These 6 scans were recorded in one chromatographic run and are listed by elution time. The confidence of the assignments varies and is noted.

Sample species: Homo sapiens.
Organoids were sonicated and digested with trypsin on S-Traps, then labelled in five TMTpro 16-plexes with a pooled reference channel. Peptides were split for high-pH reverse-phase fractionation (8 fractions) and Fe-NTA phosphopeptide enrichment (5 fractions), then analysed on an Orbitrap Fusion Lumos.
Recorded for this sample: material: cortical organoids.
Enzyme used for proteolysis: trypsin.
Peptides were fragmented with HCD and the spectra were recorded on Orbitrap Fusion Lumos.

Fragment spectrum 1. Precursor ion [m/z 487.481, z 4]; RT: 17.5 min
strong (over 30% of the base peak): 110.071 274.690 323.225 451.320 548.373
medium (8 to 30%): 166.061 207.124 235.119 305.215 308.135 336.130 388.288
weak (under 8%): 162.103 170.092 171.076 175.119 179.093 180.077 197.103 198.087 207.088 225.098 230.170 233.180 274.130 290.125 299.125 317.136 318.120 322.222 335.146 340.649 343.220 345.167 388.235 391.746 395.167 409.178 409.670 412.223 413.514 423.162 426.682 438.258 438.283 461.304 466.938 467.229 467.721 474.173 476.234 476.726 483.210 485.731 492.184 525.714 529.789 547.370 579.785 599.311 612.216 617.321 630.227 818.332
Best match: [+304.2071]-QSHS[+79.9663]SSS[+79.9663]PHPK[+304.2071], probability 0.20 / [+304.2071]-QS[+79.9663]HSSSS[+79.9663]PHPK[+304.2071], probability 0.20 / [+304.2071]-QSHSS[+79.9663]SS[+79.9663]PHPK[+304.2071], probability 0.10 / [+304.2071]-QSHSSS[+79.9663]S[+79.9663]PHPK[+304.2071], probability 0.10
Labelled peaks for the first candidate: imm(H) at 110.07, y2 2+ at 274.69, whole tag at 305.22, y3 2+ at 343.22, y4 2+ at 391.75, y1 at 451.32, y2 at 548.37

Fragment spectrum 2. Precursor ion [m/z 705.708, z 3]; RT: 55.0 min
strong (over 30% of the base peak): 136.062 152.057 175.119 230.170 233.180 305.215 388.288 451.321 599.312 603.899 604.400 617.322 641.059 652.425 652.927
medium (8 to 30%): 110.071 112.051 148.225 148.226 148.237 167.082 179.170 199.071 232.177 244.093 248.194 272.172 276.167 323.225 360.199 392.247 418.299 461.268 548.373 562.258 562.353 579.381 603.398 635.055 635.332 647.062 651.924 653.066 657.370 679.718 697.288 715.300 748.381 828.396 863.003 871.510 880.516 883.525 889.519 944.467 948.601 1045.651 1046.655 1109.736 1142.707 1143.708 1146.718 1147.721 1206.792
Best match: [+304.2071]-SS[+79.9663]SS[+79.9663]PPPK[+304.2071]QK[+304.2071], probability 0.55 / [+304.2071]-SSS[+79.9663]S[+79.9663]PPPK[+304.2071]QK[+304.2071], probability 0.20 / [+304.2071]-SS[+79.9663]S[+79.9663]SPPPK[+304.2071]QK[+304.2071], probability 0.10
Labelled peaks for the first candidate: whole tag at 305.22, b1 at 392.25, y1 at 451.32, b2-H3PO4 at 461.27, y2-NH3 at 562.35, y2 at 579.38, y5 2+ at 603.40, y6 2+ at 651.92, b4-H3PO4 at 715.30

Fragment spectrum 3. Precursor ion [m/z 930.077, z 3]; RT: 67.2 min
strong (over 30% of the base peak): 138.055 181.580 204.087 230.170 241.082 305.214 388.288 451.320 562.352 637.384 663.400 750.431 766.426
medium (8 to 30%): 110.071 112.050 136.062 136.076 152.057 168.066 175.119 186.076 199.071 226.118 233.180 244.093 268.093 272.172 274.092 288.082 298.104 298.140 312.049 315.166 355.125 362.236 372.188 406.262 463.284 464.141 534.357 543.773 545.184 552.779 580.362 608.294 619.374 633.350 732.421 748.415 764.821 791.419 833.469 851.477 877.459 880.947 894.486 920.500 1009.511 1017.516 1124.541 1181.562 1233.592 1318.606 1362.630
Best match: [+304.2071]-TGVTSTS[+79.9663]DSEEEGDDQEGEK[+304.2071], probability 0.60 / [+304.2071]-TGVTSTSDS[+79.9663]EEEGDDQEGEK[+304.2071], probability 0.40
Labelled peaks for the first candidate: internal DQ at 244.09, internal GDD at 288.08, whole tag at 305.21, b1 at 406.26, y1 at 451.32, b2 at 463.28, a3 at 534.36, b3 at 562.35, y2 at 580.36, y3-H2O at 619.37, y3 at 637.38, b4 at 663.40, b5-H2O at 732.42, y4-H2O at 748.42, b5 at 750.43, y4 at 766.43, b6-H2O at 833.47, b6 at 851.48, y5-NH3 at 877.46, y5 at 894.49, b7-H3PO4 at 920.50, y6 at 1009.51, y7 at 1124.54, y8 at 1181.56

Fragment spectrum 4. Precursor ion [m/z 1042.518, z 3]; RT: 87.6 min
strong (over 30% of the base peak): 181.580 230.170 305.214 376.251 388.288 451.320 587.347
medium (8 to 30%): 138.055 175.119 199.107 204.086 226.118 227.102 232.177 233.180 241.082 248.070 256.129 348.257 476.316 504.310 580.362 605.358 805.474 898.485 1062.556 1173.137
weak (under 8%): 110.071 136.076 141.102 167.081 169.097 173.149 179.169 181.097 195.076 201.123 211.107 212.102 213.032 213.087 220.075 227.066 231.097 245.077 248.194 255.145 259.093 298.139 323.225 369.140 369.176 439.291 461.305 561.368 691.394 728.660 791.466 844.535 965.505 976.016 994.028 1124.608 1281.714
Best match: [+304.2071]-AQTPPGPS[+79.9663]LSGSK[+304.2071]S[+79.9663]PC[+57.0215]PQEK[+304.2071], probability 0.15 / [+304.2071]-AQT[+79.9663]PPGPSLSGSK[+304.2071]S[+79.9663]PC[+57.0215]PQEK[+304.2071], probability 0.15 / [+304.2071]-AQT[+79.9663]PPGPS[+79.9663]LSGSK[+304.2071]SPC[+57.0215]PQEK[+304.2071], probability 0.10 / [+304.2071]-AQTPPGPS[+79.9663]LS[+79.9663]GSK[+304.2071]SPC[+57.0215]PQEK[+304.2071], probability 0.10
Labelled peaks for the first candidate: whole tag at 305.21, a1 at 348.26, b1 at 376.25, y1 at 451.32, a2 at 476.32, b2 at 504.31, y2 at 580.36, b3-H2O at 587.35, b3 at 605.36, y3-NH3 at 691.39, y4 at 805.47, y5 at 965.51, y6 at 1062.56

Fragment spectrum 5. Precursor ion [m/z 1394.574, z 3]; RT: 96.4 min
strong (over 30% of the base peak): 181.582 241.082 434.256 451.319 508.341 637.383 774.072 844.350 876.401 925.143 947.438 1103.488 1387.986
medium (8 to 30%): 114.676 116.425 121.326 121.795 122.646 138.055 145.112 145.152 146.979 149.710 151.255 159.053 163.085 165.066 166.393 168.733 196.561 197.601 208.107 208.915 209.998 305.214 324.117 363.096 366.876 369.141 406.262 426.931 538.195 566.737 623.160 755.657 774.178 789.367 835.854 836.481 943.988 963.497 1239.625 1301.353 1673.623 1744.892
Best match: [+304.2071]-EGGGDSSASS[+79.9663]PTEEEQEQGEIGAC[+57.0215]SDEGT[+79.9663]AQEGK[+304.2071], probability 0.10 / [+304.2071]-EGGGDS[+79.9663]SASS[+79.9663]PTEEEQEQGEIGAC[+57.0215]SDEGTAQEGK[+304.2071], probability 0.10 / [+304.2071]-EGGGDS[+79.9663]SASSPTEEEQEQGEIGAC[+57.0215]SDEGT[+79.9663]AQEGK[+304.2071], probability 0.05 / [+304.2071]-EGGGDSSASS[+79.9663]PTEEEQEQGEIGAC[+57.0215]S[+79.9663]DEGTAQEGK[+304.2071], probability 0.05
Labelled peaks for the first candidate: whole tag at 305.21, internal C[+57.0215]SD at 363.10, a1 at 406.26, b1 at 434.26, y1 at 451.32, y2 at 508.34, y3 at 637.38, b6-H2O at 789.37, y5 at 836.48, b7-H2O at 876.40, b8-H2O at 947.44

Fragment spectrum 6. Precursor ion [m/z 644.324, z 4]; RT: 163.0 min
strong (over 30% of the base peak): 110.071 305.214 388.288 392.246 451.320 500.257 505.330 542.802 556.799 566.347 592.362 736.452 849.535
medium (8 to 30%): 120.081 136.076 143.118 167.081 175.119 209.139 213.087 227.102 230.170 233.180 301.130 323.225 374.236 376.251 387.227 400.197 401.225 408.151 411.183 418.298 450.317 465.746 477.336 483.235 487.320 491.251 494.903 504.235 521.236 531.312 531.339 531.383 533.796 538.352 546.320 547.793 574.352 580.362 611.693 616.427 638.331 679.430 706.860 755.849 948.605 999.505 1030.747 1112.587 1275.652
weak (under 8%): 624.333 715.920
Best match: [+304.2071]-SLSTS[+79.9663]GES[+79.9663]LYHVLGLDK[+304.2071], probability 0.65 / [+304.2071]-SLST[+79.9663]SGES[+79.9663]LYHVLGLDK[+304.2071], probability 0.20
Labelled peaks for the first candidate: imm(H) at 110.07, imm(Y) at 136.08, internal YH at 301.13, whole tag at 305.21, b1 at 392.25, internal YHV at 400.20, y1 at 451.32, a2 at 477.34, b2-H2O at 487.32, b2 at 505.33, y2 at 566.35, b3-H2O at 574.35, b3 at 592.36, y3 at 679.43, y10-H3PO4 2+ at 715.92, y4 at 736.45, y5 at 849.54, y6 at 948.61